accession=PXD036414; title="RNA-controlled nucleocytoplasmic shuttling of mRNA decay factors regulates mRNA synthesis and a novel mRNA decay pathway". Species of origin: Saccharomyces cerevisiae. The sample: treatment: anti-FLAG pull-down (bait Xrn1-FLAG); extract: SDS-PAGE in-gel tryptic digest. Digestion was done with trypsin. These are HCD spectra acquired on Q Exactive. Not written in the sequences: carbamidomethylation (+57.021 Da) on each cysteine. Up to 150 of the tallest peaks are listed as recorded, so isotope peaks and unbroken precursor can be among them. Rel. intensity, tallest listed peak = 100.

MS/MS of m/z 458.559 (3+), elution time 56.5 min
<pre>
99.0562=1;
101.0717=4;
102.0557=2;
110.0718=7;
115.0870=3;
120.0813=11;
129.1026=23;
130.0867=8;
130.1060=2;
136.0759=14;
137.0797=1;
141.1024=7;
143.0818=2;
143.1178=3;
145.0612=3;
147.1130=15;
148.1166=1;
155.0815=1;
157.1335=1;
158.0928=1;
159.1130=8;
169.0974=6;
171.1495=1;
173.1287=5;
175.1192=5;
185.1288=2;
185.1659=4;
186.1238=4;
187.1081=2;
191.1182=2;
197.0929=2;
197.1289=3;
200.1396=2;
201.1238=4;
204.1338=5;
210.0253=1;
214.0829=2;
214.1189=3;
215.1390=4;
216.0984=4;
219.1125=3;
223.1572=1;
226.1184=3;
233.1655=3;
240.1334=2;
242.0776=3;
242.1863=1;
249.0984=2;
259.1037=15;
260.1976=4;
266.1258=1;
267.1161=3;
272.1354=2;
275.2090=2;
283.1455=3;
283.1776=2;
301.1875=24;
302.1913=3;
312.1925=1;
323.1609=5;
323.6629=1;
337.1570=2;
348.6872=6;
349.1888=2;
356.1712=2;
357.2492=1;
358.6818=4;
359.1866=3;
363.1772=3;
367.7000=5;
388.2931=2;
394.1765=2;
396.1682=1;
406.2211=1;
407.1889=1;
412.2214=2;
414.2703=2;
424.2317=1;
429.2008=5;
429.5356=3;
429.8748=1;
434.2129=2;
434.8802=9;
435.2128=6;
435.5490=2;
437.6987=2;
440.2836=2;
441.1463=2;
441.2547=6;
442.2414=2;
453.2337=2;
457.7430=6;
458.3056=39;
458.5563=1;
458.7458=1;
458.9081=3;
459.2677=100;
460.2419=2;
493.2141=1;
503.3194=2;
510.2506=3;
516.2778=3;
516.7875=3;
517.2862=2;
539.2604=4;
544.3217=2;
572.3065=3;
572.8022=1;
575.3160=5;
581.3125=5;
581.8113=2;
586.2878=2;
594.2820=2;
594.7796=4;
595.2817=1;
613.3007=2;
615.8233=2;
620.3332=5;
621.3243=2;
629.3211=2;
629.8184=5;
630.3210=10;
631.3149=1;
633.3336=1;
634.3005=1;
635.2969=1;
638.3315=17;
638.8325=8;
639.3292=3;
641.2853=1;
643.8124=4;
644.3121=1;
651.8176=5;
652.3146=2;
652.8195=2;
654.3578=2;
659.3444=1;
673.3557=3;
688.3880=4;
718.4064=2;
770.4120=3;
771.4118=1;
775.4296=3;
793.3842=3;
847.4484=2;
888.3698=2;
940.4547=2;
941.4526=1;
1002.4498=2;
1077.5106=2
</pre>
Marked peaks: 147.1130 y1 +K, 204.1338 y2 +G, 301.1875 y3 +P, 516.2778 y5 +SQ, 630.3210 y6 +N, 793.3842 y7 +Y, 940.4547 y8 +F, 1077.5106 y9 +H, 539.2604 y9++, 651.8176 y11++ +PQ, 434.8802 y11+++, 169.0974 b2 +AP, 434.2129 b4 +QH, 129.1026 y1-H2O, 130.0867 y1-NH3, 186.1238 y2-H2O, 187.1081 y2-NH3, 283.1776 y3-H2O, 412.2214 y4-NH3, 613.3007 y6-NH3, 594.2820 y10-H2O++, 594.7796 y10-NH3++, 141.1024 a2, 406.2211 a4, 458.5563 prec+++, 363.1772 int(PQH), 101.0717 Q immonium, 110.0718 H immonium, 120.0813 F immonium, 136.0759 Y immonium, 130.1060 y1-H2O isotope, 137.0797 Y immonium isotope, 148.1166 y1 isotope, 302.1913 y3 isotope, 435.2128 y11+++ isotope, 435.5490 y11+++ 2nd isotope, 595.2817 y10-NH3++ isotope, 652.3146 y11++ isotope, 652.8195 y11++ 2nd isotope, 941.4526 y8 isotope
Best candidate: APQHFYNSQPGK
Reliability: 99%
Competing matches: n/a
Formula: C62H88N18O18
Explained intensity: 32%
Bond coverage: 10 of 11
Source protein: Acetyl-coenzyme A synthetase 2 (ACS2, P52910)
Position in protein: 20-31
Order taken from the database: S8-Q9